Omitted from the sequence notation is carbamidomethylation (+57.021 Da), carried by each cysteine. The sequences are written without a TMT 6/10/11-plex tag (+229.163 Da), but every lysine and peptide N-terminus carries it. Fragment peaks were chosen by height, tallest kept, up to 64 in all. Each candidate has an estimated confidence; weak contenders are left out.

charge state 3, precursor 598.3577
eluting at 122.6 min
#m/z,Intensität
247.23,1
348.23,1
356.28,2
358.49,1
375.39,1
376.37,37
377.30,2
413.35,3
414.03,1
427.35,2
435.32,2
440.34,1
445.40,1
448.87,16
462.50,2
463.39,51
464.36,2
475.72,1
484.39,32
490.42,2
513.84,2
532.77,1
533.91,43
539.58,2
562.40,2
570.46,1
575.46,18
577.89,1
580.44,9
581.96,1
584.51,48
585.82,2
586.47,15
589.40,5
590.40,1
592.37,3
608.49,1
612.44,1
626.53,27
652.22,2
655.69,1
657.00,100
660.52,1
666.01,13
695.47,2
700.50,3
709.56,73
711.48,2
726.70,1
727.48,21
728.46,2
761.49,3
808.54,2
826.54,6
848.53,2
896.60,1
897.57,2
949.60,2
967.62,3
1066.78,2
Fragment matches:
  376.37 y1
  463.39 y2
  626.53 y3
  727.48 y4
  826.54 y5
  711.48 b5
  413.35 b6^2
  896.60 b7
  448.87 b7^2
  967.62 b8
  484.39 b8^2
  1066.78 b9
  533.91 b9^2
  584.51 b10^2
  666.01 b11^2
  709.56 b12^2
  949.60 b8-18
  575.46 b10-18^2
  657.00 b11-18^2
  700.50 b12-18^2
  592.37 prec-18^3
  377.30 y1+i
  464.36 y2+i
  728.46 y4+i
Candidate peptides:
1. TPALVNAAVTYSK | 0.99
Mods: only the fixed ones
Molecular formula: C76[13C]8H139N17[15N]2O23
Precursor error: +0.7 ppm
Cleavages seen: 8 of 12
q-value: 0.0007
Species: Homo sapiens
Neutral mass: 1792.051 Da
Residues whose order the peaks leave open: T1-V5

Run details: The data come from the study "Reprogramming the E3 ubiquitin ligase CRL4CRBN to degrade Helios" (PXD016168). organism=Homo sapiens. Sample details: run type: fraction series; strain: Jurkat; material: cells; health: T-cell acute lymphoblastic leukemia cell line; time: 4 hours; tmt channels: vehicle (DMSO) x3, ALV1 1 µM, ALV2 1 µM; fraction: 15. Protease: trypsin. Note that the data were acquired on Orbitrap Fusion Lumos with CID fragmentation. Fragment masses are of low resolution, good to about 0.5 m/z.